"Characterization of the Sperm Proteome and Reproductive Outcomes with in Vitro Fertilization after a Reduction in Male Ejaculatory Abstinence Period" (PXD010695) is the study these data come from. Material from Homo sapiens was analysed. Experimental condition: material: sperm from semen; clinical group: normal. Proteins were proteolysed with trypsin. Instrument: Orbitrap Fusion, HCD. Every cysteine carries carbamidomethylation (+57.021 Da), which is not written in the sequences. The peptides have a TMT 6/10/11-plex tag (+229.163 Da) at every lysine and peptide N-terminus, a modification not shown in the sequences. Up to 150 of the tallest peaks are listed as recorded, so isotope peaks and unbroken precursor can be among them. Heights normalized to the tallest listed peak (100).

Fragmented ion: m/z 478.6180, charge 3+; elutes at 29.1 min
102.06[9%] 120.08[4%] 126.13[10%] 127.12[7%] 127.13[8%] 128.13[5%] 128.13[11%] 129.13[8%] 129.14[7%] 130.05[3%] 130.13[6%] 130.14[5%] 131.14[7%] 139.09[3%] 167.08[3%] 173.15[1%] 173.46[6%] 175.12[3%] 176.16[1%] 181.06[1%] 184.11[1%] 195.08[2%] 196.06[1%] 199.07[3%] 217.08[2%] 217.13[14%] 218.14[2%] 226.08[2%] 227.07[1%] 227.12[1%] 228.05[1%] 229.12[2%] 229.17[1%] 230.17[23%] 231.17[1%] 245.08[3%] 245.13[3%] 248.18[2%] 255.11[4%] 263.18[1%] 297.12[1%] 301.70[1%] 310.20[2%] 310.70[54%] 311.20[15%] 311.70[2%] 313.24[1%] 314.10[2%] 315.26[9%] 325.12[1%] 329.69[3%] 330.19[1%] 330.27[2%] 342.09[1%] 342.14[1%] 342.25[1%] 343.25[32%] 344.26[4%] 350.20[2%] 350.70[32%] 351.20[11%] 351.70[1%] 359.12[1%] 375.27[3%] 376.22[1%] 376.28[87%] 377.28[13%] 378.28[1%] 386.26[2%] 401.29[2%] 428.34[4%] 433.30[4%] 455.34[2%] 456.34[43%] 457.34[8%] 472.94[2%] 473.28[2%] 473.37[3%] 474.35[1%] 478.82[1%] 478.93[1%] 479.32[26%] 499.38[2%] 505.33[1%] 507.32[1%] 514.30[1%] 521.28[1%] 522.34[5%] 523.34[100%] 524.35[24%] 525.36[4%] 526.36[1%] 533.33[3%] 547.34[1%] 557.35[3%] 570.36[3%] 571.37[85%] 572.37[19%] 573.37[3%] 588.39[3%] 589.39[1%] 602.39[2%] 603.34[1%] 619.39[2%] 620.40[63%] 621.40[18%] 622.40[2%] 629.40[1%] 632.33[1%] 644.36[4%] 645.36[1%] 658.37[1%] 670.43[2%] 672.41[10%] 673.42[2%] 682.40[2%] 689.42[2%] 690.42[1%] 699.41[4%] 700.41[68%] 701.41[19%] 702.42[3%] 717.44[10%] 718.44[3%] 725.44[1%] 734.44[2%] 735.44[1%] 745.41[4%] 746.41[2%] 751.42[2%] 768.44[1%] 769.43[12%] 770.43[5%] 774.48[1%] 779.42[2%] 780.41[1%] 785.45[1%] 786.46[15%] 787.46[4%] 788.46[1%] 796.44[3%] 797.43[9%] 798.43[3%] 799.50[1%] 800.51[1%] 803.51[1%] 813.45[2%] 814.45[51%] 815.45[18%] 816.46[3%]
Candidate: LLN[Deamidated]ENPFK [99%]
Formula: C61[13C]8H110N12[15N]2O18; Calculated mass: 1432.8332 Da; Precursor error: -0.7 ppm; Matched intensity: 80%; Bond coverage: 7 of 7; From protein: A-kinase anchor protein 4 (AKAP4, Q5JQC9); Protein positions: 637-644; Organism: Homo sapiens; Observed mass: 1432.832 Da
Labelled peaks:
ion	m/z
y1	376.28
y2	523.34
y3	620.40
y3++	310.70
y4	734.44
b1	343.25
b2	456.34
b3	571.37
b4	700.41
b5	814.45
y2-H2O	505.33
y3-H2O	602.39
b4-H2O	682.40
b5-H2O	796.44
b5-NH3	797.43
a1	315.26
a2	428.34
a4	672.41
a5	786.46
parent-NH3+++	472.94
int(N[Deamidated]E-CO)	217.08
int(PF-CO)	217.13
int(N[Deamidated]E-H2O)	227.07
int(LN[Deamidated])	229.12
int(N[Deamidated]E)	245.08
int(PF)	245.13
int(N[Deamidated]EN)	359.12
immonium E	102.06
immonium F	120.08
cleaved tag	230.17
tag reporter	126.13
tag reporter	127.12
tag reporter	127.13
tag reporter	128.13
tag reporter	128.13
tag reporter	129.13
tag reporter	129.14
tag reporter	130.13
tag reporter	130.14
tag reporter	131.14
int(PF-CO) 13C	218.14
cleaved tag 13C	231.17
y3++ 13C	311.20
y3++ 13C2	311.70
b1 13C	344.26
y1 13C	377.28
y1 13C2	378.28
b2 13C	457.34
parent-NH3+++ 13C	473.28
y2 13C	524.35
y2 13C2	525.36
y2 13C3	526.36
b3 13C	572.37
b3 13C2	573.37
y3 13C	621.40
y3 13C2	622.40
a4 13C	673.42
b4 13C	701.41
b4 13C2	702.42
y4 13C	735.44
a5 13C	787.46
a5 13C2	788.46
b5-NH3 13C	798.43
b5 13C	815.45
b5 13C2	816.46